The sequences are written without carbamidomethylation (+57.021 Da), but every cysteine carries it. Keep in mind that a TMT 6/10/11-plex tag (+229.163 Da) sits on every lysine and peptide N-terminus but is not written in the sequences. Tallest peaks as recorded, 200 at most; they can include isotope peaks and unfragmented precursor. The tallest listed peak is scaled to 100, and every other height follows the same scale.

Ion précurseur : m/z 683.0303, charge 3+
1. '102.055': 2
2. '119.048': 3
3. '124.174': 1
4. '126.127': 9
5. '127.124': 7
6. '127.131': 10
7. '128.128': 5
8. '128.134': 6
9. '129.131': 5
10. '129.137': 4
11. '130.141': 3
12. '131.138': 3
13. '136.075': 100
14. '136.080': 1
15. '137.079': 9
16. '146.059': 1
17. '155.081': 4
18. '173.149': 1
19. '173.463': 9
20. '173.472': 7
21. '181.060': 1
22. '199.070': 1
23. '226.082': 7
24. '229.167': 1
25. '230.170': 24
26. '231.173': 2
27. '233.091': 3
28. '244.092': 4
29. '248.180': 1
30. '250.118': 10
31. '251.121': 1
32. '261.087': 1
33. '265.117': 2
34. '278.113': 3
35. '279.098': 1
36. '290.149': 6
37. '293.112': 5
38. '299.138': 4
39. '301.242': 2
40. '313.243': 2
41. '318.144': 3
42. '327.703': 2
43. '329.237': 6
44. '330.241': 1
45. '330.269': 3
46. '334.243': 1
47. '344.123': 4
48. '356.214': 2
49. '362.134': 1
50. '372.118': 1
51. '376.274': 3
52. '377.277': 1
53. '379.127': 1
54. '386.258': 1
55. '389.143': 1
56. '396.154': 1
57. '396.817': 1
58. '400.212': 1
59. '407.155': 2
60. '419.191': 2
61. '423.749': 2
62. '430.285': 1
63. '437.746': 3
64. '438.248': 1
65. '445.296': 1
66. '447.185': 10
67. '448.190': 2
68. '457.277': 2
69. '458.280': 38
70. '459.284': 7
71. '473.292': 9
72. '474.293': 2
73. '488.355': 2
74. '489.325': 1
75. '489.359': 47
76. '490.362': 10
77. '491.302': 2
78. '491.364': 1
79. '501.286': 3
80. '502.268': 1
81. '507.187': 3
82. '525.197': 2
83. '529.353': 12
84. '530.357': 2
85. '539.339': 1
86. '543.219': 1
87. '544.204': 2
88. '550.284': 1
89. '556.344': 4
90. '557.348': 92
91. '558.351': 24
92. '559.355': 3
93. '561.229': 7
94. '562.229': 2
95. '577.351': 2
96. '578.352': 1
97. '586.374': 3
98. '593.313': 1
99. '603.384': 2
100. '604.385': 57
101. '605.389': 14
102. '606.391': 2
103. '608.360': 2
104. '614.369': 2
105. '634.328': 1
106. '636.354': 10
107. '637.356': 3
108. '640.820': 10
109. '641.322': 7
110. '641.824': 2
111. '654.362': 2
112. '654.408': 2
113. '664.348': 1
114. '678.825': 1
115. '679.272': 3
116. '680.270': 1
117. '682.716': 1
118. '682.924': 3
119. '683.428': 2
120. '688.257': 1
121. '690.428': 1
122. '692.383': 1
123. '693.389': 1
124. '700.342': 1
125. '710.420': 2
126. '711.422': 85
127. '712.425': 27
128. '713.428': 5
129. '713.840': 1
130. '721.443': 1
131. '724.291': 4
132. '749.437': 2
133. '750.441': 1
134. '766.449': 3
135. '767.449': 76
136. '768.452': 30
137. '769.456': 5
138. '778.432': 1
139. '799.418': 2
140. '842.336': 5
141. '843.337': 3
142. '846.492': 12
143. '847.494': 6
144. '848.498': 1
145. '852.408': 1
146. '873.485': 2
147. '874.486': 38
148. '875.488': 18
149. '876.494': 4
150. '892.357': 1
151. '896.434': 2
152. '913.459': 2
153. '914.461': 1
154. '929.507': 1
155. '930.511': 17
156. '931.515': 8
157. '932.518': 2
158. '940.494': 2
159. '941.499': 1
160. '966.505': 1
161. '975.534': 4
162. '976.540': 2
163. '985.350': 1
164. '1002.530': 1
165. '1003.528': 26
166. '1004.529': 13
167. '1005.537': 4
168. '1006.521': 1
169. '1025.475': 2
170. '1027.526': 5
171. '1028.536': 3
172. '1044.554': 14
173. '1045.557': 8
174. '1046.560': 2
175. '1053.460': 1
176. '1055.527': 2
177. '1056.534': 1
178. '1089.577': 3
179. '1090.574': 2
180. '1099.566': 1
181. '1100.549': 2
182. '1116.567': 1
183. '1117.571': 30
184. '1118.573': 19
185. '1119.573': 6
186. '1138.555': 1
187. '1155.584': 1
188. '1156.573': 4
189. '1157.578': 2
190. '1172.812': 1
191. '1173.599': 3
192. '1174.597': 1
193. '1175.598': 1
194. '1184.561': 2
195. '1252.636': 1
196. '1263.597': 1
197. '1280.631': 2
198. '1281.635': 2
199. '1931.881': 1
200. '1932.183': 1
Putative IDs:
1) VEVPGYENYYDKL (99%)
Chemical formula: C90[13C]8H145N17[15N]2O28
Precursor mass error: -1.2 ppm
Intensity explained: 85%
Bonds covered: 10 of 12
Taxon: Chaetomium thermophilum
Precursor neutral mass: 2046.069 Da
Order taken from the database: P4-G5, K12-L13
Peak assignments: 489.36 = y2, 604.39 = y3, 767.45 = y4, 930.51 = y5, 1044.55 = y6, 1173.60 = y7, 329.24 = b1, 458.28 = b2, 557.35 = b3, 711.42 = b5, 874.49 = b6, 1003.53 = b7, 1117.57 = b8, 1280.63 = b9, 586.37 = y3-H2O, 749.44 = y4-H2O, 1027.53 = y6-NH3, 1155.58 = y7-H2O, 1156.57 = y7-NH3, 539.34 = b3-H2O, 1099.57 = b8-H2O, 1100.55 = b8-NH3, 1263.60 = b9-NH3, 301.24 = a1, 430.29 = a2, 529.35 = a3, 683.43 = a5, 846.49 = a6, 975.53 = a7, 1089.58 = a8, 1252.64 = a9, 155.08 = int PG, 226.08 = int EN-H2O, 244.09 = int EN, 250.12 = int NY-CO, 265.12 = int YE-CO, 278.11 = int NY, 279.10 = int YD, 293.11 = int YE, 318.14 = int PGY, 389.14 = int YEN-H2O, 407.16 = int YEN, 445.30 = int DK-CO, 447.19 = int PGYE, 473.29 = int DK, 561.23 = int PGYEN, 636.35 = int YDK, 724.29 = int PGYENY, 799.42 = int YYDK, 102.06 = immonium E, 136.08 = immonium Y, 230.17 = intact tag, 126.13 = reporter, 127.12 = reporter, 127.13 = reporter, 128.13 = reporter, 128.13 = reporter, 129.13 = reporter, 129.14 = reporter, 130.14 = reporter, 131.14 = reporter, 137.08 = immonium Y iso1, 231.17 = intact tag iso1, 251.12 = int NY-CO iso1, 330.24 = b1 iso1, 448.19 = int PGYE iso1, 459.28 = b2 iso1, 474.29 = int DK iso1, 490.36 = y2 iso1, 491.36 = y2 iso2, 530.36 = a3 iso1, 558.35 = b3 iso1, 559.36 = b3 iso2, 562.23 = int PGYEN iso1, 605.39 = y3 iso1, 606.39 = y3 iso2, 637.36 = int YDK iso1, 712.43 = b5 iso1, 713.43 = b5 iso2, 750.44 = y4-H2O iso1, 768.45 = y4 iso1, 769.46 = y4 iso2, 847.49 = a6 iso1, 848.50 = a6 iso2, 875.49 = b6 iso1, 876.49 = b6 iso2, 931.52 = y5 iso1, 932.52 = y5 iso2, 976.54 = a7 iso1, 1004.53 = b7 iso1, 1005.54 = b7 iso2, 1028.54 = y6-NH3 iso1, 1045.56 = y6 iso1, 1046.56 = y6 iso2, 1090.57 = a8 iso1, 1118.57 = b8 iso1, 1119.57 = b8 iso2, 1157.58 = y7-NH3 iso1, 1174.60 = y7 iso1, 1175.60 = y7 iso2, 1281.64 = b9 iso1

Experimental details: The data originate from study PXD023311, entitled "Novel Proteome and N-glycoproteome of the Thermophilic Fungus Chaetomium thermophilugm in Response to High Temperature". Taxon: Thermochaetoides thermophila. The sample: strain: CGMCC 3.17990; material: mycelium; medium: CCM medium; time: 3 days growth; temperature: 30, 50 and 55 °C mixed in one TMT set; fraction: 15. Proteolysis was carried out with trypsin. These are HCD spectra acquired on Q Exactive Plus.